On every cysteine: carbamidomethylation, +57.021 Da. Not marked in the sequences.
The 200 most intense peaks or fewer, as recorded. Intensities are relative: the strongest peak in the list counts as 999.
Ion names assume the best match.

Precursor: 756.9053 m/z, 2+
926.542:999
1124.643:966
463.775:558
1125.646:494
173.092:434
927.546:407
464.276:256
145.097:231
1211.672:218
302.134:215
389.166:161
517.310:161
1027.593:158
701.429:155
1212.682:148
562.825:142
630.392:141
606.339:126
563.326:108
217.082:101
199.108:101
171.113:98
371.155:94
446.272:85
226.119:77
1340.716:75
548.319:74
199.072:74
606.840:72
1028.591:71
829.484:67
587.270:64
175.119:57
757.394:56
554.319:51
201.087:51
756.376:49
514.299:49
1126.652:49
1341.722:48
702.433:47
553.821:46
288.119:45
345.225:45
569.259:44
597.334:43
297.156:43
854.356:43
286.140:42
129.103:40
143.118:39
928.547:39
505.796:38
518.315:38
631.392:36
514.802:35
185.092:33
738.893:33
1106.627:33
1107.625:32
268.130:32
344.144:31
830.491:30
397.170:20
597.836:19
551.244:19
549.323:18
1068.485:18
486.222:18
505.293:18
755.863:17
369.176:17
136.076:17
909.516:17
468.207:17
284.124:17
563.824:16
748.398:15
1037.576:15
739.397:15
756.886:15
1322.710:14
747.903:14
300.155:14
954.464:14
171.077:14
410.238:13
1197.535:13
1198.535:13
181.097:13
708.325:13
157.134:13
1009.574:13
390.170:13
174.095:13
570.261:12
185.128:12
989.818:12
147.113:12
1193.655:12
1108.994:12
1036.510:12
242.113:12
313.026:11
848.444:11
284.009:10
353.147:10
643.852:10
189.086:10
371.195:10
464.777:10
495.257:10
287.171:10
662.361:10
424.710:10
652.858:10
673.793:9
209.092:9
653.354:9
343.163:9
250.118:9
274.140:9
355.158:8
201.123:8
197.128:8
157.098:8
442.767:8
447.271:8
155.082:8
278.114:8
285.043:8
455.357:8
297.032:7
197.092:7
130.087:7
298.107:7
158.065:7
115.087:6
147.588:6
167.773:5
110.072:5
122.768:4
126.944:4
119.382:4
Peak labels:
* 143.118 = GI-CO internal
* 145.097 = a2
* 155.082 = b2-H2O
* 157.098 = SP-CO internal
* 157.134 = AL-CO internal
* 171.113 = GI internal
* 173.092 = b2
* 174.095 = b2 isotope
* 175.119 = y1
* 181.097 = PT-H2O internal
* 185.092 = SP internal
* 185.128 = AL internal
* 189.086 = ES-CO internal
* 199.072 = ES-H2O internal
* 199.108 = PT internal
* 201.087 = AE internal
* 217.082 = ES internal
* 226.119 = PQ internal
* 268.130 = SPT-H2O internal
* 274.140 = a3
* 284.124 = b3-H2O
* 286.140 = SPT internal
* 288.119 = AES internal
* 297.156 = PQA internal
* 302.134 = b3
* 345.225 = y3
* 371.155 = b4-H2O
* 389.166 = b4
* 390.170 = b4 isotope
* 410.238 = PQAL internal
* 446.272 = y4
* 447.271 = y4 isotope
* 463.775 = y9 2+
* 464.276 = y9 2+ isotope
* 464.777 = y9 2+ 2nd isotope
* 468.207 = b5-H2O
* 486.222 = b5
* 495.257 = PTPQA internal
* 505.293 = y10-H2O 2+
* 514.299 = y10 2+
* 514.802 = y10 2+ isotope
* 517.310 = y5
* 518.315 = y5 isotope
* 553.821 = y11-H2O 2+
* 554.319 = y11-H2O 2+ isotope
* 562.825 = y11 2+
* 563.326 = y11 2+ isotope
* 563.824 = y11 2+ 2nd isotope
* 569.259 = b6-H2O
* 570.261 = b6-H2O isotope
* 587.270 = b6
* 597.334 = y12-H2O 2+
* 597.836 = y12-H2O 2+ isotope
* 606.339 = y12 2+
* 606.840 = y12 2+ isotope
* 630.392 = y6
* 631.392 = y6 isotope
* 701.429 = y7
* 702.433 = y7 isotope
* 747.903 = prec-H2O 2+
* 748.398 = prec-NH3 2+
* 829.484 = y8
* 830.491 = y8 isotope
* 909.516 = y9-NH3
* 926.542 = y9
* 927.546 = y9 isotope
* 928.547 = y9 2nd isotope
* 1009.574 = y10-H2O
* 1027.593 = y10
* 1028.591 = y10 isotope
* 1106.627 = y11-H2O
* 1107.625 = y11-H2O isotope
* 1124.643 = y11
* 1125.646 = y11 isotope
* 1126.652 = y11 2nd isotope
* 1193.655 = y12-H2O
* 1211.672 = y12
* 1212.682 = y12 isotope
* 1322.710 = y13-H2O
* 1340.716 = y13
* 1341.722 = y13 isotope
ID: TAESPTPQALATGIR, very strong, 99%
Molecular formula: C64H109N19O23
Monoisotopic mass: 1511.7944 Da
Precursor error: +1.1 ppm
Bonds covered: 12 of 14
From protein: Uroporphyrinogen-III synthase (Mgu, P10746)
Taxon: Homo sapiens
Precursor neutral mass: 1511.796 Da
Residues the ladder does not order: T1-A2, G13-I14

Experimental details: The origin of the sample is Homo sapiens. Ion dissociation was performed by HCD.